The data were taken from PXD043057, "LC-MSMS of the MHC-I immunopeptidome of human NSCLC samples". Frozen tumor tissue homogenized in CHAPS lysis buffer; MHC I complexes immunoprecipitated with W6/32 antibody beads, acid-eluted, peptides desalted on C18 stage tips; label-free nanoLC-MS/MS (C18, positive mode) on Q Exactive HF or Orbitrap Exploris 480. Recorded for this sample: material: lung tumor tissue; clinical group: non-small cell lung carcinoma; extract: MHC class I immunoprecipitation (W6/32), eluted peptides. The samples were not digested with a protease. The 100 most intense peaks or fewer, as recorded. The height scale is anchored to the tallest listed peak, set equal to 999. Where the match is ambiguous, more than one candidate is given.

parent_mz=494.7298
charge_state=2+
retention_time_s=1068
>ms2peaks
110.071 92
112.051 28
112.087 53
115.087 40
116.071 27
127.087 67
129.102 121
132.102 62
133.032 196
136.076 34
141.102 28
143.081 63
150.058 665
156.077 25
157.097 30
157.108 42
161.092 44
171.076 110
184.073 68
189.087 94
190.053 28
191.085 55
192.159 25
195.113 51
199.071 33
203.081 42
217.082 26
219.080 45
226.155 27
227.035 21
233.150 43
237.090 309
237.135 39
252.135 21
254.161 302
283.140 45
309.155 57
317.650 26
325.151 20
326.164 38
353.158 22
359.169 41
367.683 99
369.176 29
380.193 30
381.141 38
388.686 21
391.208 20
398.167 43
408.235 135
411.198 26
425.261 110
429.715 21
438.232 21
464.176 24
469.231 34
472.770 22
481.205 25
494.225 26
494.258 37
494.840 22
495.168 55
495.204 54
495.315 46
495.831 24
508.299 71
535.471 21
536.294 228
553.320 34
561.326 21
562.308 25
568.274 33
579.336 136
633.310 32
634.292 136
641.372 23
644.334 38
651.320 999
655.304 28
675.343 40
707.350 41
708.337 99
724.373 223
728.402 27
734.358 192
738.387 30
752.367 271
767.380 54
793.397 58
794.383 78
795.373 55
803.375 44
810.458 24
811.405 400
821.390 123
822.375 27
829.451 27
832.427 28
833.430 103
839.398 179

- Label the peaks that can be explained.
  112.087 Imm-R-NH3; 150.058 y1; 161.092 TS-CO internal; 171.076 TS-H2O internal; 189.087 TS internal; 195.113 PP internal; 199.071 DT-H2O internal; 217.082 DT internal; 219.080 y2-H2O; 237.090 y2; 237.135 b2-NH3; 252.135 PPG internal; 254.161 b2; 283.140 PGQ internal; 317.650 b6-NH3 2+; 326.164 b6 2+; 367.683 b7-H2O 2+; 380.193 PPGQ internal; 391.208 b4-NH3; 398.167 PGQD internal; 408.235 b4; 411.198 b8-H2O 2+; 508.299 a5; 536.294 b5; 633.310 b6-H2O; 634.292 b6-NH3; 651.320 b6; 724.373 a7; 734.358 b7-H2O; 752.367 b7; 811.405 a8; 821.390 b8-H2O; 822.375 b8-NH3; 839.398 b8

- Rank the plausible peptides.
  RPPGQDTSM
Chance of being right: 99%
Alternative assignments: none close